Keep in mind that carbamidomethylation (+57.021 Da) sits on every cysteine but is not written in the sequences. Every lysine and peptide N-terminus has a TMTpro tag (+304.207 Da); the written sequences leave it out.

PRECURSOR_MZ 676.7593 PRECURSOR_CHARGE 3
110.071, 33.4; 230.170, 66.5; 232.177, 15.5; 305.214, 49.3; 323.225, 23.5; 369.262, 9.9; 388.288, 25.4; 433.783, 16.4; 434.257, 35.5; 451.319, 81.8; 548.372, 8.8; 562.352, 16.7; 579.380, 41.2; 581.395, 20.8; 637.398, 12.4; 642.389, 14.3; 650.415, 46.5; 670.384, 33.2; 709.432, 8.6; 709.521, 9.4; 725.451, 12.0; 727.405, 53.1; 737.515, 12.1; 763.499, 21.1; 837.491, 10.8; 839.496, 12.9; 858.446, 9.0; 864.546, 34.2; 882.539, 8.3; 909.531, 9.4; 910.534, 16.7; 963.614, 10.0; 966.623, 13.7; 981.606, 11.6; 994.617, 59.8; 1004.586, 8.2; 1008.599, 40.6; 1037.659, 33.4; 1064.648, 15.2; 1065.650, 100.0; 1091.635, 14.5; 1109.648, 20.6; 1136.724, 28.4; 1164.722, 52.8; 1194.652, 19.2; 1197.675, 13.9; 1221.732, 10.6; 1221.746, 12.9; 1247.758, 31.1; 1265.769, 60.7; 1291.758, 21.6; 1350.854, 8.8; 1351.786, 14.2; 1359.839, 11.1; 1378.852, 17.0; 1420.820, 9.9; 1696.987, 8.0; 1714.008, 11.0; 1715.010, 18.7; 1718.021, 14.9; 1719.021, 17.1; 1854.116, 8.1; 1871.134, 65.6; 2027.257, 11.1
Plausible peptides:
- KEQAVTLAQK	99%
Modified residues: only the fixed ones
Elemental formula: C72[13C]21H161N17[15N]6O25
Precursor error: +0.0 ppm
Intensity explained: 50%
Cleavages seen: 9 of 9
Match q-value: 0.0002
Taxon: Mus musculus
Observed mass: 2027.256 Da
Residues whose order the peaks leave open: none
Fragment assignments:
110.071, 33.4 (none); 230.170, 66.5 (none); 232.177, 15.5 (none); 305.214, 49.3 (tag ion); 323.225, 23.5 (none); 369.262, 9.9 (b1++); 388.288, 25.4 (none); 433.783, 16.4 (b2++); 434.257, 35.5 (none); 451.319, 81.8 (y1); 548.372, 8.8 (none); 562.352, 16.7 (y2-NH3); 579.380, 41.2 (y2); 581.395, 20.8 (none); 637.398, 12.4 (none); 642.389, 14.3 (none); 650.415, 46.5 (y3); 670.384, 33.2 (none); 709.432, 8.6 (none); 709.521, 9.4 (a1); 725.451, 12.0 (b8++); 727.405, 53.1 (none); 737.515, 12.1 (b1); 763.499, 21.1 (y4); 837.491, 10.8 (none); 839.496, 12.9 (none); 858.446, 9.0 (none); 864.546, 34.2 (y5); 882.539, 8.3 (none); 909.531, 9.4 (none); 910.534, 16.7 (none); 963.614, 10.0 (y6); 966.623, 13.7 (a3); 981.606, 11.6 (none); 994.617, 59.8 (b3); 1004.586, 8.2 (none); 1008.599, 40.6 (none); 1037.659, 33.4 (a4); 1064.648, 15.2 (none); 1065.650, 100.0 (b4); 1091.635, 14.5 (none); 1109.648, 20.6 (none); 1136.724, 28.4 (a5); 1164.722, 52.8 (b5); 1194.652, 19.2 (none); 1197.675, 13.9 (none); 1221.732, 10.6 (none); 1221.746, 12.9 (none); 1247.758, 31.1 (b6-H2O); 1265.769, 60.7 (b6); 1291.758, 21.6 (y9); 1350.854, 8.8 (a7); 1351.786, 14.2 (none); 1359.839, 11.1 (none); 1378.852, 17.0 (b7); 1420.820, 9.9 (none); 1696.987, 8.0 (none); 1714.008, 11.0 (none); 1715.010, 18.7 (none); 1718.021, 14.9 (none); 1719.021, 17.1 (none); 1854.116, 8.1 (none); 1871.134, 65.6 (none); 2027.257, 11.1 (none)

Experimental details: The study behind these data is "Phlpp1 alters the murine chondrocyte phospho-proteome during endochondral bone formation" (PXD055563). This one is from Mus musculus. The sample: material: chondrocytes; extract: total protein (unenriched); fraction: 01. Protease for the digest: trypsin. Measurements were performed with Orbitrap Fusion Lumos as the instrument.